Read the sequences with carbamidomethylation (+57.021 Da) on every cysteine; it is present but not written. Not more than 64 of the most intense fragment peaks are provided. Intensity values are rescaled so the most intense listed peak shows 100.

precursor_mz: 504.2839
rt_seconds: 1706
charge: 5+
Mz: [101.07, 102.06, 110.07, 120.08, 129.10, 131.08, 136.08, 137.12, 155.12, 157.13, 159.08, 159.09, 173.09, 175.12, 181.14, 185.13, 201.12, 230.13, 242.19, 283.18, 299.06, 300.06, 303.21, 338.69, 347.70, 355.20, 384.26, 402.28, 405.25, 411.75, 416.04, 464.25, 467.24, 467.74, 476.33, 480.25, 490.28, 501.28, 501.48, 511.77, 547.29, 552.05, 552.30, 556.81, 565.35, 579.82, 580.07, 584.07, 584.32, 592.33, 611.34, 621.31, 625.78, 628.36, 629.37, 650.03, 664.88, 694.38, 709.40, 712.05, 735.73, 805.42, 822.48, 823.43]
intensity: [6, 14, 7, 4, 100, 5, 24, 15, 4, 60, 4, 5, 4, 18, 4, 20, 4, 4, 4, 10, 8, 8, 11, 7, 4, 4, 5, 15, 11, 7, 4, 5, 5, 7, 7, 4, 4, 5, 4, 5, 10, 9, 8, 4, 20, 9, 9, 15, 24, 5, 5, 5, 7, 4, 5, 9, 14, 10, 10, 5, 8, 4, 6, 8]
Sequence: ALKAWGGKKENLKAAQEEYVKR [confident, 99%]
PTMs: none
Formula: C113H185N33O32
Cleavages seen: 14 of 21
Source protein: Fructose-bisphosphate aldolase A (ALDOA, P04075)
Order taken from the database: A1-L2, G6-N11, A15-Q16
What each peak is:
| m/z | ion |
|---|---|
| 101.07 | imm(Q) |
| 102.06 | imm(E) |
| 136.08 | imm(Y) |
| 157.13 | a2+ |
| 159.09 | imm(W) |
| 175.12 | y1+ |
| 185.13 | b2+ |
| 242.19 | internal-LK |
| 283.18 | y4++ |
| 303.21 | y2+ |
| 338.69 | y5-H2O++ |
| 347.70 | y5++ |
| 384.26 | b4+ |
| 402.28 | y3+ |
| 467.24 | y7-H2O++ |
| 467.74 | y7-NH3++ |
| 511.77 | y8++ |
| 547.29 | y9++ |
| 565.35 | y4+ |
| 592.33 | b11++ |
| 611.34 | y10++ |
| 650.03 | y17+++ |
| 694.38 | y5+ |
| 712.05 | y18+++ |
| 735.73 | y19+++ |
| 805.42 | y6-H2O+ |
| 823.43 | y6+ |

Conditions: The analysed material came from Homo sapiens. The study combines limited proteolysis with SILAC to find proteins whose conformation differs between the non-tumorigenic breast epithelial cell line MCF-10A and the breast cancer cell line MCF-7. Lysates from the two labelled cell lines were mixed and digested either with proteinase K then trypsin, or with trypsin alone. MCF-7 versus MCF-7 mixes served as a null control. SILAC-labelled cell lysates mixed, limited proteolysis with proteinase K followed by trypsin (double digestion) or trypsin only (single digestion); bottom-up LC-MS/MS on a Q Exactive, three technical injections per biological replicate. The data were collected using HCD fragmentation.